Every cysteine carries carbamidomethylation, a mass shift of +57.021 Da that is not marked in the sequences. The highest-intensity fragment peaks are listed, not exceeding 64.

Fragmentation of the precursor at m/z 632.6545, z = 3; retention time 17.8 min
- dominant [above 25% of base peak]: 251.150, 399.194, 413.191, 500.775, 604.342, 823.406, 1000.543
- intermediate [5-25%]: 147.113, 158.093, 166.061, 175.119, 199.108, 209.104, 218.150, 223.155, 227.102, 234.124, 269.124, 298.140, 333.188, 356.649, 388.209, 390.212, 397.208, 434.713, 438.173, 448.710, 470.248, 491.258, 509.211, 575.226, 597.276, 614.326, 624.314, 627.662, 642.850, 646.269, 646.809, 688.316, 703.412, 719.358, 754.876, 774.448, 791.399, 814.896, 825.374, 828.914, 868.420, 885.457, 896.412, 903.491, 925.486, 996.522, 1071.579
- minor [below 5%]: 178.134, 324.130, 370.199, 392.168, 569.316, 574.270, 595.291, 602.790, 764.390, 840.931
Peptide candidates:
- LHHAN[Deamidated]NHAPEAVITGASR (moderate)
- LHHANN[Deamidated]HAPEAVITGASR (very low)
Source protein: Tol-Pal system protein TolQ (tolQ, A0A6L9JEY7)
Residues: 93-110
Organism: Photorhabdus laumondii
Precursor neutral mass: 1894.942 Da
Assigned peaks, assuming the first: 158.09 y1-NH3 | 175.12 y1 | 199.11 int. PE-CO | 209.10 int. HA | 223.16 a2 | 227.10 int. PE | 251.15 b2 | 298.14 int. APE | 324.13 int. HAN[Deamidated] | 333.19 y3 | 370.20 b3-H2O | 388.21 b3 | 390.21 y4 | 397.21 int. PEAV | 413.19 b7 2+ | 438.17 int. HAN[Deamidated]N | 448.71 b8 2+ | 491.26 y5 | 500.78 y10 2+ | 574.27 b5 | 597.28 b11 2+ | 604.34 y6 | 646.81 b12 2+ | 688.32 b6 | 703.41 y7 | 719.36 y14 2+ | 754.88 y15 2+ | 774.45 y8 | 814.90 y16-NH3 2+ | 823.41 y16 2+ | 825.37 b7 | 868.42 a8 | 896.41 b8 | 903.49 y9 | 1000.54 y10 | 1071.58 y11

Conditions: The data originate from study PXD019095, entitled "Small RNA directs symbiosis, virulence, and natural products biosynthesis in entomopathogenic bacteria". Taxonomy: Photorhabdus laumondii. The study examines how the Hfq-dependent small RNA ArcZ controls specialized metabolite production in entomopathogenic bacteria by base-pairing with the mRNA of the repressor HexA. Label-free proteomics of bacterial cell pellets was used alongside transcriptomics to describe the regulon. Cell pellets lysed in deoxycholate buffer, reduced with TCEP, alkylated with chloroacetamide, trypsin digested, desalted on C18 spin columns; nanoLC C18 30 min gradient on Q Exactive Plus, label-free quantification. Protease used: trypsin.